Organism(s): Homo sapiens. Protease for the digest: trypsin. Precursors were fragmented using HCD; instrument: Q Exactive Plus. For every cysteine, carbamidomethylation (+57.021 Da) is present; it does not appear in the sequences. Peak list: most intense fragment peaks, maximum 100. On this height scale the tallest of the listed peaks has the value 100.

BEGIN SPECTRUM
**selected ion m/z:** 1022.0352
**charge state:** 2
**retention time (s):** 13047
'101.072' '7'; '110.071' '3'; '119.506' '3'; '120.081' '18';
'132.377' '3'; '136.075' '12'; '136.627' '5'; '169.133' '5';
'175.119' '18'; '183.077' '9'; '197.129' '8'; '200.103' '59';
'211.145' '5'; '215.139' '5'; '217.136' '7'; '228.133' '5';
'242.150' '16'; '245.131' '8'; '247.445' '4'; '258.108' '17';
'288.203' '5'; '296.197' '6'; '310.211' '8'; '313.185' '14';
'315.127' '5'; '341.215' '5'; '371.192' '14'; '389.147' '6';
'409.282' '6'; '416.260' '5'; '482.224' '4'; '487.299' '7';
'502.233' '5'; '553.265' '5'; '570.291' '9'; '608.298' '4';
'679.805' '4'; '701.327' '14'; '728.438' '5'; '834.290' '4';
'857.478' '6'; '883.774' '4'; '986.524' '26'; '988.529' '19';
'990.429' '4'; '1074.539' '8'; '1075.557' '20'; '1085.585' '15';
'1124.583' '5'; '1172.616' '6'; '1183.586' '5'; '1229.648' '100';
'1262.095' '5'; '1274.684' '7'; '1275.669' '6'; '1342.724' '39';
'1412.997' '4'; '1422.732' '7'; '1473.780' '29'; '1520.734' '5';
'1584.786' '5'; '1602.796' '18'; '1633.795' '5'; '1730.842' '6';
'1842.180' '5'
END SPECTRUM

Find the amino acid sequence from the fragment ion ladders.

The 2+ precursor ion, m/z 1022.0352, has neutral mass 2042.056 Da.

For the y series, read from the C-terminus and start from water plus a proton (19.018):
y1 175.119: +156.101 = R
y2 288.203: +113.084 = L/I
y3 416.260: +128.057 = Q
y4 487.299: +71.039 = A
y6 728.438: +241.139 = a gap that could be L/I + Q
y7 857.478: +129.040 = E
y8 986.524: +129.046 = E
y9 1085.585: +99.061 = V
y10 1172.616: +87.031 = S
y11 1229.648: +57.032 = G
y12 1342.724: +113.076 = L/I
y13 1473.780: +131.056 = M
From the end of the y ladder to the whole peptide (MH+): 569.28 = a stretch of undetermined residues

b ladder (N-terminus first), start = proton (1.007):
b2 200.103: +199.096 = a gap that could be A + Q
b3 313.185: +113.082 = L/I
b5 570.291: +257.106 = a gap that could be A + W, or E + Q
b6 701.327: +131.036 = M

Result: [199.096 Da]L[257.106 Da]MLGSVEE[241.139 Da]AQLR, incomplete where a mass is shown. Mass does not tell L from I, so L stands for either.

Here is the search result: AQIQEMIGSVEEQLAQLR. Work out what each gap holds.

199.096 Da is AQ, whose residues add up to 199.096.
257.106 Da is QE, whose residues add up to 257.101.
241.139 Da is QL, whose residues add up to 241.143.
Peptide mass: 2042.047 Da (calculated).

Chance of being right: 99%
Assignments:
immonium Q: 101.072
y1: 175.119
b2-NH3: 183.077
b2: 200.103
int(MI-CO): 217.136
int(QI): 242.150
int(MI): 245.131
int(QE): 258.108
y2: 288.203
b3: 313.185
int(IQE): 371.192
int(QEM): 389.147
y3: 416.260
y4: 487.299
int(IQEM): 502.233
b5-NH3: 553.265
b5: 570.291
b6: 701.327
y6: 728.438
y7: 857.478
y8: 986.524
y9: 1085.585
y10: 1172.616
y11: 1229.648
y12: 1342.724
y13: 1473.780
y14-H2O: 1584.786
y14: 1602.796
y15: 1730.842